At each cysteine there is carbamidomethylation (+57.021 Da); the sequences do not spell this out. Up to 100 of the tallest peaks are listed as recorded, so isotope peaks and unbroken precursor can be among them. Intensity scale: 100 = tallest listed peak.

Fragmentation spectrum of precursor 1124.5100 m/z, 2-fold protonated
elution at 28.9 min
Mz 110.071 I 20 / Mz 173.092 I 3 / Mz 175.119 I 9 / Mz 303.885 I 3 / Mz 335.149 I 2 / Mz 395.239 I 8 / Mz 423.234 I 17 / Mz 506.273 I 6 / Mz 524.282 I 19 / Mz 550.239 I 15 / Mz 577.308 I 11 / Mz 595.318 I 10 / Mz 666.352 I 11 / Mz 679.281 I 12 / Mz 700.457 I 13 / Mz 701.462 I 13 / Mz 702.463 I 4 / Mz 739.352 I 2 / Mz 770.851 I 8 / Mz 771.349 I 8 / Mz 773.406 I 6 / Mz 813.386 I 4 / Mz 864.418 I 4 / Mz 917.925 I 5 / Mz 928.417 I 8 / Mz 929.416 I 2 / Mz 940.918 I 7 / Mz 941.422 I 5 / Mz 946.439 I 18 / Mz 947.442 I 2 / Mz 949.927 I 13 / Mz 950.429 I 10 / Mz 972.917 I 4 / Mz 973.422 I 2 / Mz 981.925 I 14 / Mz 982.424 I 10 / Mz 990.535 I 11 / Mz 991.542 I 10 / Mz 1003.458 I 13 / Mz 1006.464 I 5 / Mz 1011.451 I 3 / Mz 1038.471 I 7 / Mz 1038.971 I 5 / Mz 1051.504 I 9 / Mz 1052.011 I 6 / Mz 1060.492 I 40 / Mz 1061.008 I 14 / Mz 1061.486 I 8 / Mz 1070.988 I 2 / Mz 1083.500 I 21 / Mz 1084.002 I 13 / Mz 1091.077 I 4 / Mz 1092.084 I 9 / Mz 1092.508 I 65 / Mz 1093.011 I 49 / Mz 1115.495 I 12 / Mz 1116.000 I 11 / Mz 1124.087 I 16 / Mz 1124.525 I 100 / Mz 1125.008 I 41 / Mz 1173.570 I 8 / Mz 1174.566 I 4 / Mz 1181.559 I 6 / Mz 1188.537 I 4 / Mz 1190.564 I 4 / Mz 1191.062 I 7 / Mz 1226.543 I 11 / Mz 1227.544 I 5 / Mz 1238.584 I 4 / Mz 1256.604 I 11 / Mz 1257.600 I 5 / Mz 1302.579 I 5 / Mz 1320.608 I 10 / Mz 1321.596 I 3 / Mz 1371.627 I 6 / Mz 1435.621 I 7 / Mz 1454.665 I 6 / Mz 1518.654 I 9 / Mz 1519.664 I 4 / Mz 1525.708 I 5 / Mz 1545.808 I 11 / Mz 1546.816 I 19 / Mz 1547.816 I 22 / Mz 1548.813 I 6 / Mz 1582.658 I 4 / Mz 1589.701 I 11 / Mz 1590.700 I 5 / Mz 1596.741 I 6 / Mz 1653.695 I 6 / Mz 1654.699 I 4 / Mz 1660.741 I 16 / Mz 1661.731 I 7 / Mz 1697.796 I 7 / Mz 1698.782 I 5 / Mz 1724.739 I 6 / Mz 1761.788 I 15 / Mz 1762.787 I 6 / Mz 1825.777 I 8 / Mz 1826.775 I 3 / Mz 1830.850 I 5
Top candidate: TAIHTAAM(+15.99)DM(+15.99)LGGPGIESQCR, probability 99%
Formula: C90H150N28O33S3
Calculated monoisotopic mass: 2247.0082 Da
Error: -1.2 ppm
Cleavages seen: 16 of 20
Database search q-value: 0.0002
Taxon: Homo sapiens
Neutral mass: 2247.005 Da
Fragment assignments: 110.071 [Imm-H], 173.092 [b2], 175.119 [y1], 335.149 [y2], 395.239 [a4], 423.234 [b4], 506.273 [b5-H2O], 524.282 [b5], 550.239 [y4], 577.308 [b6-H2O], 595.318 [b6], 666.352 [b7], 679.281 [y5], 813.386 [b8], 864.418 [b9-CH4SO], 928.417 [b9], 929.416 [b9 isotope], 946.439 [y8], 947.442 [y8 isotope], 949.927 [y18-CH4SO^2+], 950.429 [y18-CH4SO^2+ isotope], 972.917 [y18-H2O^2+], 973.422 [y18-H2O^2+ isotope], 981.925 [y18^2+], 982.424 [y18^2+ isotope], 1003.458 [y9], 1006.464 [y19-CH4SO^2+], 1011.451 [b10-CH4SO], 1038.471 [y19^2+], 1038.971 [y19^2+ isotope], 1060.492 [y10], 1061.486 [y10 isotope], 1092.508 [precursor-CH4SO^2+], 1093.011 [precursor-CH4SO^2+ isotope], 1115.495 [precursor-H2O^2+], 1116.000 [precursor-H2O^2+ isotope], 1173.570 [y11], 1174.566 [y11 isotope], 1181.559 [b12-CH4SO], 1188.537 [b11], 1238.584 [b13-CH4SO], 1256.604 [y12-CH4SO], 1257.600 [y12-CH4SO isotope], 1302.579 [b13], 1320.608 [y12], 1371.627 [y13-CH4SO], 1435.621 [y13], 1582.658 [y14], 1589.701 [y15-CH4SO], 1590.700 [y15-CH4SO isotope], 1653.695 [y15], 1654.699 [y15 isotope], 1660.741 [y16-CH4SO], 1661.731 [y16-CH4SO isotope], 1724.739 [y16], 1761.788 [y17-CH4SO], 1762.787 [y17-CH4SO isotope], 1825.777 [y17], 1826.775 [y17 isotope]

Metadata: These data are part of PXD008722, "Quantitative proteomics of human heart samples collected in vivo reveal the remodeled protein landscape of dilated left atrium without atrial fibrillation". Derived from Homo sapiens. The sample: material: right atrium biopsy; clinical group: mitral valve regurgitation; fraction: 1. Proteins were digested with trypsin. Instrument: Q Exactive (fragmentation by HCD).